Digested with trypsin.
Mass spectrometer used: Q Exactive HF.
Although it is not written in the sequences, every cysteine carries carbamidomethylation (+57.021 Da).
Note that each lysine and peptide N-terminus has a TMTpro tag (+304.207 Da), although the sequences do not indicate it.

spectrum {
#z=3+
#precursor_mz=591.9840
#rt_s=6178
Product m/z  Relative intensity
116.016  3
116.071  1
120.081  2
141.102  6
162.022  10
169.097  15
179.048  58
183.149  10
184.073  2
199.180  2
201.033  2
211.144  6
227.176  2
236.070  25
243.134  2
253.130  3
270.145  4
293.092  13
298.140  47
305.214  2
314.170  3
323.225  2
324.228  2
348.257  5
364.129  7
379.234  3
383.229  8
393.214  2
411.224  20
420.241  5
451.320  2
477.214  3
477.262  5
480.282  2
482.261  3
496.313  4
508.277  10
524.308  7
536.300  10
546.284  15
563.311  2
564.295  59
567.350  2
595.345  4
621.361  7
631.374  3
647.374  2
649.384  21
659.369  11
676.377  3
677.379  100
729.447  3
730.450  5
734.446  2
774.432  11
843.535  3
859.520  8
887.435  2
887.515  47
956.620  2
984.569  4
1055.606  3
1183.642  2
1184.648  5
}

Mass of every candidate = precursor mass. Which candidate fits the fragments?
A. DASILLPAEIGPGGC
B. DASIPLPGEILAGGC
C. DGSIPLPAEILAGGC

(C)
Matched b and y ion counts: 4 for A, 8 for B and 15 for C.

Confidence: secure
Fragment assignments: 179.048 [y1]; 236.070 [y2]; 293.092 [y3]; 364.129 [y4]; 477.214 [y5]; 887.435 [y9]; 420.241 [b1]; 477.262 [b2]; 564.295 [b3]; 677.379 [b4]; 774.432 [b5]; 887.515 [b6]; 984.569 [b7]; 1055.606 [b8]; 1184.648 [b9]; 546.284 [b3-H2O]; 659.369 [b4-H2O]; 536.300 [a3]; 649.384 [a4]; 859.520 [a6]; 141.102 [internal PA-CO]; 169.097 [internal PA]; 183.149 [internal IP-CO]; 199.180 [internal IL-CO]; 211.144 [internal IP]; 227.176 [internal IL]; 243.134 [internal EI]; 298.140 [internal PAE]; 314.170 [internal AEI]; 324.228 [internal IPL]; 379.234 [internal PLPA]; 411.224 [internal LPAE]; 508.277 [internal PLPAE]; 524.308 [internal PAEIL]; 595.345 [internal PAEILA]; 621.361 [internal PLPAEI]; 305.214 [tag ion]